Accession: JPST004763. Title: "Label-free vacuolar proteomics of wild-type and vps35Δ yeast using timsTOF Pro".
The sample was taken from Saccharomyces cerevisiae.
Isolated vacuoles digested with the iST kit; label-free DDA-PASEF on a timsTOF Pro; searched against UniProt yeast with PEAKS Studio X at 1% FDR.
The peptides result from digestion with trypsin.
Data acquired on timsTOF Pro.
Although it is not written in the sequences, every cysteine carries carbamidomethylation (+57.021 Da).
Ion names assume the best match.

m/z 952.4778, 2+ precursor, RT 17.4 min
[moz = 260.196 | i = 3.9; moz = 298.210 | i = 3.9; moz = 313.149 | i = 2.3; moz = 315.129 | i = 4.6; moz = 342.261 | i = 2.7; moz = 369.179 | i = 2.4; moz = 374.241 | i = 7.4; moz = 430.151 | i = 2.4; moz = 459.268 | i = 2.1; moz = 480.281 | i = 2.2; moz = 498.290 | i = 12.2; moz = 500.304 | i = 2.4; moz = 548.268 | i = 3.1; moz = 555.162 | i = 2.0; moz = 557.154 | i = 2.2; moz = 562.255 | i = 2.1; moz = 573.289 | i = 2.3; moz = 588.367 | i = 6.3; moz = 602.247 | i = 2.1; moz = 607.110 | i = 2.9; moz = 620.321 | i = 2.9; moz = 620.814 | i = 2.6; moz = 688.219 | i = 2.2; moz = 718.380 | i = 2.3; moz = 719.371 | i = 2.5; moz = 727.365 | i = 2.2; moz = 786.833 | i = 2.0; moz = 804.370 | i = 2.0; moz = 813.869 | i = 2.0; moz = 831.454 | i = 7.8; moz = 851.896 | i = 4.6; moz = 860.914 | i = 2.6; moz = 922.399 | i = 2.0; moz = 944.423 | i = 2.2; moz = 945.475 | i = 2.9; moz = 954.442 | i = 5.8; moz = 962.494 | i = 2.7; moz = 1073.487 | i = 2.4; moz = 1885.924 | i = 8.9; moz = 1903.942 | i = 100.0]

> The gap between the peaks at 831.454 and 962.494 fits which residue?
The residue matching the gap of 131.040 is methionine (M), residue mass 131.040.

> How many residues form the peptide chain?
17 residues long.

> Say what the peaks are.
260.196 y2, 298.210 b3, 315.129 int. AEN, 374.241 y3, 480.281 b5-H2O, 498.290 b5, 588.367 y5, 727.365 b7, 831.454 y7, 851.896 y15-NH3 2+, 945.475 y8-NH3, 962.494 y8, 1073.487 b10, 1903.942 precursor

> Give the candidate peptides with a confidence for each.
{"LALAENDTNMNETLNLK": "99%"}

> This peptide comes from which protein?
Structural maintenance of chromosomes protein 4 (SMC4, Q12267), residues 1042 to 1058.